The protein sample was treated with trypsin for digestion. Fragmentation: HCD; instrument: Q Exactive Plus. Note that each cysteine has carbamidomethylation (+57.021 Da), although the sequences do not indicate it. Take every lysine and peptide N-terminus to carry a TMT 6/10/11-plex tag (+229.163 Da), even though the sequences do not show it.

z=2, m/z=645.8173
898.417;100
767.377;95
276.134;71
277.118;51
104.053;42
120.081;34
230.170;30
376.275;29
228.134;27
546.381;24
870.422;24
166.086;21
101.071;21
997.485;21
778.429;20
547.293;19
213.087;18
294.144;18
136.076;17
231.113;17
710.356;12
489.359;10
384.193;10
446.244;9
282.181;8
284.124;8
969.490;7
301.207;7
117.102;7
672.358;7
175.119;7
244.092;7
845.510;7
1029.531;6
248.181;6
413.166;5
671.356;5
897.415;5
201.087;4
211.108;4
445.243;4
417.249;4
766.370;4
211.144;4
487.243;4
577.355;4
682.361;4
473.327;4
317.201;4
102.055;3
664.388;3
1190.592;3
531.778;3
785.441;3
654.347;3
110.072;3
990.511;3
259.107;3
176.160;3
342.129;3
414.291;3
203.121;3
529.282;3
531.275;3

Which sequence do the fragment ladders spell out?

With a charge of 2+, the precursor at m/z 645.8173 amounts to 1289.620 Da as a neutral molecule.

b series read N-terminus first; origin at a proton (1.007):
b1 317.201: +316.194 = S with the terminal +229.16
b2 446.244: +129.043 = E
b3 547.293: +101.049 = T
b4 710.356: +163.063 = Y
b5 767.377: +57.021 = G
b6 898.417: +131.040 = M
b7 997.485: +99.068 = V
Subtracting water and the last b ion from MH+: 275.13 = tentatively F + Q, order unknown

That gives SETYGMV<275.13>; these steps do not settle the rest.

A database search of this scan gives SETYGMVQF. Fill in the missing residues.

275.13 = QF (calculated 275.127)
Total: 1289.616 Da calculated, 1289.620 Da from the precursor.

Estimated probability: 0.99
What each peak is: 898.42 -> b6; 767.38 -> b5; 276.13 -> y2-H2O; 277.12 -> y2-NH3; 104.05 -> M immonium; 120.08 -> F immonium; 230.17 -> whole tag; 228.13 -> VQ internal; 870.42 -> a6; 166.09 -> y1; 101.07 -> Q immonium; 997.49 -> b7; 547.29 -> b3; 294.14 -> y2; 136.08 -> Y immonium; 710.36 -> b4; 446.24 -> b2; 969.49 -> a7; 682.36 -> a4; 317.20 -> b1; 102.06 -> E immonium; 529.28 -> b3-H2O